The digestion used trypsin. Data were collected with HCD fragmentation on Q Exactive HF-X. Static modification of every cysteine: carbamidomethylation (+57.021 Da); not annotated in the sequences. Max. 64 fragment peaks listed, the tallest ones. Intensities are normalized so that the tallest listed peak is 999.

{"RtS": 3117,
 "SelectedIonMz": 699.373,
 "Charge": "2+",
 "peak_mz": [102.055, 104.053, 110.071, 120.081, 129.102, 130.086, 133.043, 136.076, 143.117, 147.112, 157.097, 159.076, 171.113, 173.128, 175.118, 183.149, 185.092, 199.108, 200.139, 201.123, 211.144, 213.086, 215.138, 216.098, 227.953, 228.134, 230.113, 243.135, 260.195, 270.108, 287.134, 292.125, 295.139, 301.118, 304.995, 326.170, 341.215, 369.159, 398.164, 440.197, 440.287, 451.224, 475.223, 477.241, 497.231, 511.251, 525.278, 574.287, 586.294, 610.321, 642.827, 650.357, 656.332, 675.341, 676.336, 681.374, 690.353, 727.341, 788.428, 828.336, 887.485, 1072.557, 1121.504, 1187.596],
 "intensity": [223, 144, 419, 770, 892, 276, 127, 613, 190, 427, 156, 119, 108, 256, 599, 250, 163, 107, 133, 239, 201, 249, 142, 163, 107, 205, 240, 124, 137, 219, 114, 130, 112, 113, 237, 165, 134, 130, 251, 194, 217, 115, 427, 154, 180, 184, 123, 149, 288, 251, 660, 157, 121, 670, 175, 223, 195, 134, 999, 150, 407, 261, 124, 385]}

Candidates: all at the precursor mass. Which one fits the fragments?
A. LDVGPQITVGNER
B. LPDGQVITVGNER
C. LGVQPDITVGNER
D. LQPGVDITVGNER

Answer: B, LPDGQVITVGNER. The b and y ions that match come to 7 for A, 13 for B, 8 for C and 7 for D.

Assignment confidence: 99%
Fragment annotation: 102.055 (imm(E)) | 175.118 (y1) | 183.149 (a2) | 211.144 (b2) | 270.108 (PDG internal) | 287.134 (y2-NH3) | 326.170 (b3) | 341.215 (QVI internal) | 398.164 (PDGQ internal) | 475.223 (y4) | 497.231 (PDGQV internal) | 511.251 (b5) | 574.287 (y5) | 610.321 (b6) | 642.827 (y12 2+) | 675.341 (y6) | 788.428 (y7) | 887.485 (y8) | 1072.557 (y10) | 1187.596 (y11)